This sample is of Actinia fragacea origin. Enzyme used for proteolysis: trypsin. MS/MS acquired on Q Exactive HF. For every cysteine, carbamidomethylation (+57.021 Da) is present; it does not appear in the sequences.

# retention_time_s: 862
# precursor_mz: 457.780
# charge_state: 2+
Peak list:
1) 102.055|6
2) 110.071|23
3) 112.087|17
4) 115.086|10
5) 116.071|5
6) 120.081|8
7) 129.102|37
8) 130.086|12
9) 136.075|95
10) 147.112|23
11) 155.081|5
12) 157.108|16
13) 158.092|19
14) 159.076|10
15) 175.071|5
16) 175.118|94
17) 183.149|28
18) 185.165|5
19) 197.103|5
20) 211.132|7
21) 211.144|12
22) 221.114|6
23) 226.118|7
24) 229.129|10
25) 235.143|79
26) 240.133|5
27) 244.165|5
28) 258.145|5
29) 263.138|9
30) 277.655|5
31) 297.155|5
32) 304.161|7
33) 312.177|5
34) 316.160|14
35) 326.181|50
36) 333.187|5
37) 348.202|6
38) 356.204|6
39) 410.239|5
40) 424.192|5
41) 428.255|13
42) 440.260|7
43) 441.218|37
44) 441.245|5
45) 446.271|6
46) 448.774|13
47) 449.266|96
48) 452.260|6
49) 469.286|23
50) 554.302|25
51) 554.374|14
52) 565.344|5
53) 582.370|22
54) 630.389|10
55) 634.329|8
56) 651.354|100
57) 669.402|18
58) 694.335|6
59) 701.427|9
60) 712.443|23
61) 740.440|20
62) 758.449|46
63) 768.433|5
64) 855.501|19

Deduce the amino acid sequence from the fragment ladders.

Precursor m/z 457.780, charge 2+, neutral mass 913.545 Da.

y ions, from the C-terminus, starting at water plus a proton (19.018):
y1 175.118: +156.100 = R
y3 333.187: +158.069 = a gap (could be A + S, or G + T, in either order)
y4 446.271: +113.084 = L/I
y6 630.389: +184.118 = a gap (could be A + L/I, in either order)
y7 701.427: +71.038 = A
y8 758.449: +57.022 = G
MH+ - last y ion: 156.10 = R

b ladder from the N-terminus, baseline proton = 1.007:
b 356.204: +355.197 = an unassigned stretch
b 469.286: +113.082 = L/I
b 582.370: +113.084 = L/I
b 669.402: +87.032 = S
b 740.440: +71.038 = A
(MH+ - H2O) less the final b ion: 156.10 = R

Across the two ladders, b 356.204 to the complement of y 630.389: 71.03 = A

The peptide that matches is RGAAIISAR, with a calculated mass of 913.546 Da. The steps do not tell L from I, so the letters chosen there are not shown by the ladders.

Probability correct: 99%
Fragment ions: y1+ at 175.12 | y3+ at 333.19 | y4+ at 446.27 | y6+ at 630.39 | y7+ at 701.43 | y8+ at 758.45 | b4+ at 356.20 | b5+ at 469.29 | b6+ at 582.37 | b7+ at 669.40 | b8+ at 740.44 | y1-H2O+ at 157.11 | y1-NH3+ at 158.09 | y2-NH3+ at 229.13 | y3-NH3+ at 316.16 | b2-NH3+ at 197.10 | b5-NH3+ at 452.26 | b6-NH3+ at 565.34 | a6+ at 554.37 | a8+ at 712.44 | p-H2O++ at 448.77 | p-NH3++ at 449.27 | internal SA at 159.08 | Imm-R-NH3 at 112.09